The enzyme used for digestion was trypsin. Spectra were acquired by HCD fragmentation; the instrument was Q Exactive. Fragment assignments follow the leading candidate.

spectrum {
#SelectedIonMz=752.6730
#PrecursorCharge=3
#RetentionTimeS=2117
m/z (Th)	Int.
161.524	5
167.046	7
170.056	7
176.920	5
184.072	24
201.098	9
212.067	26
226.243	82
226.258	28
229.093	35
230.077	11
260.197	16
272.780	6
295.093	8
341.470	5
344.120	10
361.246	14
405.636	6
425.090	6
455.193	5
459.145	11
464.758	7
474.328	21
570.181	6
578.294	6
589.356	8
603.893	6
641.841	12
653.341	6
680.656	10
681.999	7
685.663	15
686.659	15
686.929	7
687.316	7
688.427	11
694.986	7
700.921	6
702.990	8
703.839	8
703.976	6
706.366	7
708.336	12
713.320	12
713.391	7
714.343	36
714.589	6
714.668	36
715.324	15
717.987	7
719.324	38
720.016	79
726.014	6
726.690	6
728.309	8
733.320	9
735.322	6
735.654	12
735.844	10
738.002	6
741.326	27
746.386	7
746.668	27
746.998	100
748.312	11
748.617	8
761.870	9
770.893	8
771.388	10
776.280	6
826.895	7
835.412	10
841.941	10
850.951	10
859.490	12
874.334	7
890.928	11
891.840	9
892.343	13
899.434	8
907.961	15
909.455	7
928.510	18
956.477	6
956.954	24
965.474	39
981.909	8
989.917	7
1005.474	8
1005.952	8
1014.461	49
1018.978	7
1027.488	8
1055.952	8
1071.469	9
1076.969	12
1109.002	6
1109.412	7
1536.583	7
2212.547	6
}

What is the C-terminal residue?
K, that is, lysine.

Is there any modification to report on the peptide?
Yes, it has phosphorylation on S11.

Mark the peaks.
260.197 = y2 | 361.246 = y3 | 474.328 = y4 | 589.356 = y5 | 688.427 = y6 | 859.490 = y8 | 641.841 = y11++ | 706.366 = y12++ | 770.893 = y13++ | 835.412 = y14++ | 899.434 = y15++ | 956.954 = y16++ | 1014.461 = y17++ | 1071.469 = y18++ | 229.093 = b2 | 344.120 = b3 | 459.145 = b4 | 891.840 = b15++ | 928.510 = y9-H3PO4 | 464.758 = y9-H3PO4++ | 761.870 = y13-H2O++ | 826.895 = y14-NH3++ | 890.928 = y15-NH3++ | 907.961 = y16-H3PO4++ | 965.474 = y17-H3PO4++ | 1005.474 = y17-H2O++ | 1005.952 = y17-NH3++ | 212.067 = b2-NH3 | 570.181 = b5-NH3 | 776.280 = b13-NH3++ | 989.917 = b17-H2O++ | 201.098 = a2 | 720.016 = p-H3PO4+++ | 746.668 = p-H2O+++ | 746.998 = p-NH3+++ | 230.077 = internal-ND | 771.388 = y13++ iso1 | 892.343 = b15++ iso1

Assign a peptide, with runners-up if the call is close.
NNDDQEEEKKS[Phospho]GNVDITIK (confidence 99%)

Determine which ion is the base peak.
The peak at m/z 746.998 comes from p-NH3+++, that is, the whole peptide after loss of ammonia.

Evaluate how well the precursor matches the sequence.
Referenced to the computed m/z of 752.6724, the error is +0.8 ppm.

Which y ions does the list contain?
y2, y3, y4, y5, y6, y8, y11, y12, y13, y14, y15, y16, y17 and y18.

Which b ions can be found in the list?
b2, b3, b4 and b15.